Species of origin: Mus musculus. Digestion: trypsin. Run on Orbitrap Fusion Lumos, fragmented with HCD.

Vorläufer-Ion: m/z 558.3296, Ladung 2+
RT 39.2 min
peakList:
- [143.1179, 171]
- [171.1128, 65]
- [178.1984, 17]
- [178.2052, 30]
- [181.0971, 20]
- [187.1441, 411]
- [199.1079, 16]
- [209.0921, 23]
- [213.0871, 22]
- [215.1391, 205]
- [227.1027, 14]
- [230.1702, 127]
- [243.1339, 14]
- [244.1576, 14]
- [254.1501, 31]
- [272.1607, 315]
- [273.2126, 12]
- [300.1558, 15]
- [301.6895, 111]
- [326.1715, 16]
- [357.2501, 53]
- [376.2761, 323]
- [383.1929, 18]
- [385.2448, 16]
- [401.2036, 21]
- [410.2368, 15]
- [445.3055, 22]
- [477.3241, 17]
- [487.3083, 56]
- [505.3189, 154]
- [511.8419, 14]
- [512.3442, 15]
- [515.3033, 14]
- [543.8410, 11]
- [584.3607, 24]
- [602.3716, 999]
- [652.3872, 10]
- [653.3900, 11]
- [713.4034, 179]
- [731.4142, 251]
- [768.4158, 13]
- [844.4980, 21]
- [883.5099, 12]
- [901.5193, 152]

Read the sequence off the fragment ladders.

Taking the precursor at m/z 558.3296 with its charge of 2+, we get a neutral mass of 1114.645 Da.

y ions read from the C-terminal end; the starting point is water plus a proton (19.018):
y1 376.2761: +357.2583 = K(+229.16)
y2 505.3189: +129.0428 = E
y3 602.3716: +97.0527 = P
y4 731.4142: +129.0426 = E
y5 844.4980: +113.0838 = L/I
y6 901.5193: +57.0213 = G
How far from the last y ion to MH+? 214.13 = possibly L/I + T (order not shown)

The b series is read from the N-terminus and starts from a proton (1.007):
b2 215.1391: +214.1318 = possibly L/I + T (order not shown)
b3 272.1607: +57.0216 = G
b4 385.2448: +113.0841 = L/I

Reading, N- to C-terminus: {214.1318}GLEPEK[TMT6plex] (unresolved stretches are given as masses). L is written for L/I.

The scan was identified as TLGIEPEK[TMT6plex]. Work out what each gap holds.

214.1318: TL, 214.132 by calculation
Whole peptide: calculated 1114.644 Da, measured 1114.645.

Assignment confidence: firm
Ions assigned: 602.3716 (y3+), 187.1441 (a2+), 376.2761 (y1+), 272.1607 (b3+), 731.4142 (y4+), 215.1391 (b2+), 713.4034 (y4-H2O+), 143.1179 (int. LG-CO), 505.3189 (y2+), 901.5193 (y6+), 230.1702 (intact tag), 171.1128 (int. LG), 487.3083 (y2-H2O+), 357.2501 (a4+), 254.1501 (b3-H2O+), 584.3607 (y3-H2O+), 209.0921 (int. EP-H2O), 844.4980 (y5+), 199.1079 (int. EP-CO), 385.2448 (b4+), 300.1558 (int. GIE), 227.1027 (int. EP), 243.1339 (int. IE), 883.5099 (y6-H2O+)